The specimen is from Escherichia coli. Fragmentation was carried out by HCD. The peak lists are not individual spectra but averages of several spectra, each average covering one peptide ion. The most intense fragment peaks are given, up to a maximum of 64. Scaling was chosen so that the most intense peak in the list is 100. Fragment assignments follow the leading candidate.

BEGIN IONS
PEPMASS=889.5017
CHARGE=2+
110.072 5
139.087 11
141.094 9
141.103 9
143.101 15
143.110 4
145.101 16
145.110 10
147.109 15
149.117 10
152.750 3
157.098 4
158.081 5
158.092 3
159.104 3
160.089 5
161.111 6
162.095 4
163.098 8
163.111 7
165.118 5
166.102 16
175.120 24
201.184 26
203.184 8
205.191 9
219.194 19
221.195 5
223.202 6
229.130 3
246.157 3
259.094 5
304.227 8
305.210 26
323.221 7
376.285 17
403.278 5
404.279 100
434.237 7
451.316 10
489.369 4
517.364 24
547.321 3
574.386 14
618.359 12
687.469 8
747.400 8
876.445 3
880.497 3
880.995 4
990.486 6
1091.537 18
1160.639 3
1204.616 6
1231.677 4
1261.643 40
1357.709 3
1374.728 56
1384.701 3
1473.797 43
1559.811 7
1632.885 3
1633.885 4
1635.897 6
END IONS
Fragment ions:
m/z 158.092: y1-NH3
m/z 175.120: y1
m/z 229.130: y2-NH3
m/z 246.157: y2
m/z 259.094: internal-EE
m/z 305.210: whole tag
m/z 376.285: a1
m/z 404.279: b1
m/z 434.237: y4
m/z 489.369: a2
m/z 517.364: b2
m/z 547.321: y5
m/z 574.386: b3
m/z 618.359: y6
m/z 687.469: b4
m/z 747.400: y7
m/z 876.445: y8
m/z 880.497: prec-H2O(2+)
m/z 880.995: prec-NH3(2+)
m/z 990.486: y9
m/z 1091.537: y10
m/z 1160.639: b8
m/z 1204.616: y11
m/z 1231.677: b9
m/z 1261.643: y12
m/z 1357.709: y13-NH3
m/z 1374.728: y13
Proposed peptides: {"[iTRAQ8plex]-VIGITNEEAISTAR": "99%"}
Mods: an iTRAQ 8-plex tag on the N-terminus
Chemical formula: C69[13C]7H132N21[15N]O26
Theoretical neutral mass: 1776.9888 Da
Share of listed intensity explained: 54%
Bonds covered: 12 of 13
Organism: Escherichia coli